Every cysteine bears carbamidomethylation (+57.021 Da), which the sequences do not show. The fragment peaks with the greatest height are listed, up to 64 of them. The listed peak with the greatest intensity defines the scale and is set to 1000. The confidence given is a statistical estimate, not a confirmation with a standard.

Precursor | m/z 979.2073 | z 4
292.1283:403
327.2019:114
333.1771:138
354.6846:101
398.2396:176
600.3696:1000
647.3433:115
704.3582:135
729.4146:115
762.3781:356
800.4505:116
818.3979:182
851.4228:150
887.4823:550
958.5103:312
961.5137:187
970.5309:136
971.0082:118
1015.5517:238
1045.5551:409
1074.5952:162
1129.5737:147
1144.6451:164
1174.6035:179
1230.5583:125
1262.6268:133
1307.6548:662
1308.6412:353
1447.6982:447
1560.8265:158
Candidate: YQVEALNPEGEPFNPEQHQAMAMQESASAEPGSVLK
ID confidence: very likely, 90%
Modified residues: none
Mass error: +1.7 ppm
Organism: Pseudomonas aeruginosa
Ion assignments: y6 (600.3696), y7 (729.4146), y8 (800.4505), y9 (887.4823), y10 (958.5103), y11 (1045.5551), y12 (1174.6035), b2 (292.1283), b6 (704.3582), b7 (818.3979), b11 (1230.5583)

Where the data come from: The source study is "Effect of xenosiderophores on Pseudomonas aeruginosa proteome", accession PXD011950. The sample was taken from Pseudomonas aeruginosa PAO1. Conditions of this sample: strain: PAO1; material: cell lysate; medium: iron-starvation medium. Proteolysis was carried out with trypsin. The instrument in this experiment was Q Exactive.